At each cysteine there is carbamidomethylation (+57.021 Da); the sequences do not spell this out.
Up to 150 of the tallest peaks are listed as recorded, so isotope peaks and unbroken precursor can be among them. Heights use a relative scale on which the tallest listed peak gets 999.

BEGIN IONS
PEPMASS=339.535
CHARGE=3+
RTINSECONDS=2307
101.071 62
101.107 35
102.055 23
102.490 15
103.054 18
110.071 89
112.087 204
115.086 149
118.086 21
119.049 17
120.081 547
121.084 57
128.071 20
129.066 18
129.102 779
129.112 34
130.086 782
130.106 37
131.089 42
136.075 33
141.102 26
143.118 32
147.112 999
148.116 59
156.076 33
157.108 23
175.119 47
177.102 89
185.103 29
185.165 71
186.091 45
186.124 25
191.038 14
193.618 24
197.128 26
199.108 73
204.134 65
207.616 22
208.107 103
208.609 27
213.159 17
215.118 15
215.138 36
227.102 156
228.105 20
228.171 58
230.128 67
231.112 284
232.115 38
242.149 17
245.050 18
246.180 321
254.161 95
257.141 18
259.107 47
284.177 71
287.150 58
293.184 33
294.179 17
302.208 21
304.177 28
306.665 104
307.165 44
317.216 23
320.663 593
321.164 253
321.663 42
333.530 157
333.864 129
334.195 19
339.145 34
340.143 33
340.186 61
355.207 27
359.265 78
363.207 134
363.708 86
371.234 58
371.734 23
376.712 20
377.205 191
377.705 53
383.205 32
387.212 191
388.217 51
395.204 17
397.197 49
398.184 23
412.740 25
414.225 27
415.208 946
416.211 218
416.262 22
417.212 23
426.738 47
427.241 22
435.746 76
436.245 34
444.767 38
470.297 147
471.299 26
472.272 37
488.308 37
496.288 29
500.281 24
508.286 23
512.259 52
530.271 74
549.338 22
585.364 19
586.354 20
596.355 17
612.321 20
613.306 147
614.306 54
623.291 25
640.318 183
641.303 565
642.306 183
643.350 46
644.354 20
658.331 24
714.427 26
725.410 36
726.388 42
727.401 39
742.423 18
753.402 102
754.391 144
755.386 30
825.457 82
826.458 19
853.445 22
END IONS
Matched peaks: 147.11 = y1 +K, 246.18 = y2 +V, 359.27 = y3 +I, 488.31 = y4 +E, 585.36 = y5 +P, 293.18 = y5^2+, 371.23 = y6^2+ +R, 444.77 = y7^2+ +F, 658.33 = b5, 435.75 = b7^2+ +IV, 129.10 = y1-H2O, 130.09 = y1-NH3, 228.17 = y2-H2O, 470.30 = y4-H2O, 284.18 = y5-H2O^2+, 259.11 = b2-NH3, 414.23 = b3-H2O, 415.21 = b3-NH3, 207.62 = b3-H2O^2+, 208.11 = b3-NH3^2+, 512.26 = b4-NH3, 640.32 = b5-H2O, 641.30 = b5-NH3, 320.66 = b5-H2O^2+, 753.40 = b6-H2O, 754.39 = b6-NH3, 377.21 = b6-H2O^2+, 426.74 = b7-H2O^2+, 101.07 = a1, 333.53 = prec-H2O^3+, 185.17 = int(IV-CO), 199.11 = int(PE-CO), 213.16 = int(IV), 227.10 = int(PE), 254.16 = int(RP), 304.18 = int(FR), 340.19 = int(PEI), 383.21 = int(RPE), 496.29 = int(RPEI), 530.27 = int(FRPE), 101.11 = K immonium, 102.06 = E immonium, 112.09 = R-NH3 immonium, 120.08 = F immonium, 129.11 = R immonium, 121.08 = F immonium iso1, 130.11 = y1-H2O iso1, 131.09 = y1-NH3 iso1, 148.12 = y1 iso1, 208.61 = b3-NH3^2+ iso1, 228.11 = int(PE) iso1, 321.16 = b5-H2O^2+ iso1, 321.66 = b5-H2O^2+ iso2, 333.86 = prec-H2O^3+ iso1, 334.20 = prec-H2O^3+ iso2, 371.73 = y6^2+ iso1, 377.71 = b6-H2O^2+ iso1, 416.21 = b3-NH3 iso1, 417.21 = b3-NH3 iso2, 427.24 = b7-H2O^2+ iso1, 436.25 = b7^2+ iso1, 471.30 = y4-H2O iso1, 642.31 = b5-NH3 iso1
Putative peptide: QFRPEIVK (confidence 99%)
Molecular formula: C47H77N13O12
Matched intensity: 75%
Bonds covered: 7 of 7
From protein: NADH dehydrogenase [ubiquinone] flavoprotein 1, mitochondrial (DASC09_044290, A0AAV5QQS4)
Neutral mass: 1015.583 Da
Stretches of unproven order: none

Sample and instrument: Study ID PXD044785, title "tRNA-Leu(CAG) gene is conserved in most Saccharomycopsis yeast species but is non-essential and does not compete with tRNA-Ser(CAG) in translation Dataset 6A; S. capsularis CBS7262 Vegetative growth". Taxon: Saccharomycopsis capsularis. Sample conditions: strain: CBS7262; material: cells; time: vegetative growth, 3 days; medium: YPD agar. The proteins were cleaved with trypsin. Instrument = Q Exactive; fragmentation = HCD.